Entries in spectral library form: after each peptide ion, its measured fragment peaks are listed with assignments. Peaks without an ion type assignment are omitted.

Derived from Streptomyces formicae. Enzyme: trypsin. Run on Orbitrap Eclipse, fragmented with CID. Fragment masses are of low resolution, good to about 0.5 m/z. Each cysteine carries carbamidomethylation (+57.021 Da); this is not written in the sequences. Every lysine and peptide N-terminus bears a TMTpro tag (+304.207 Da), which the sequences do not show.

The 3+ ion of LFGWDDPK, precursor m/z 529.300
mz=159.11 int=3 imm. W, mz=274.66 int=100 y2 2+, mz=332.23 int=29 y3 2+, mz=389.73 int=7 y4 2+, mz=404.72 int=53 b4 2+, mz=418.27 int=19 b1
mz=451.30 int=28 y1, mz=452.31 int=4 y1 13C, mz=462.21 int=9 b5 2+, mz=483.09 int=12 y5 2+, mz=511.14 int=29 y6 2+ or b6-H2O 2+, mz=519.79 int=22 b6 2+
mz=547.32 int=2 b2-H2O, mz=548.38 int=66 y2, mz=549.35 int=11 y2 13C, mz=565.37 int=14 b2, mz=566.38 int=3 b2 13C, mz=568.26 int=11 b7 2+
mz=622.35 int=17 b3, mz=663.39 int=9 y3, mz=778.35 int=4 y4, mz=808.51 int=9 b4, mz=923.46 int=12 b5, mz=924.44 int=4 b5 13C
mz=1038.53 int=37 b6, mz=1039.49 int=15 b6 13C
Probability: 0.99

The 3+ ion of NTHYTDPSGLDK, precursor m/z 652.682
mz=329.19 int=13 b3 2+, mz=410.67 int=15 b4 2+, mz=451.30 int=37 y1, mz=452.39 int=15 y1 13C, mz=460.72 int=45 y6 2+, mz=518.75 int=100 b6 2+ or y7 2+
mz=566.35 int=50 y2, mz=610.78 int=8 b8 2+, mz=630.29 int=7 b9-H2O 2+, mz=639.80 int=11 b9 2+, mz=657.35 int=9 b3, mz=679.48 int=10 y3
mz=695.83 int=16 b10 2+, mz=736.42 int=17 y4, mz=753.34 int=9 b11 2+, mz=823.49 int=12 y5, mz=920.52 int=72 y6, mz=1035.57 int=9 y7
mz=1036.52 int=41 b6, mz=1037.50 int=25 b6 13C, mz=1136.61 int=6 y8
Probability: 0.99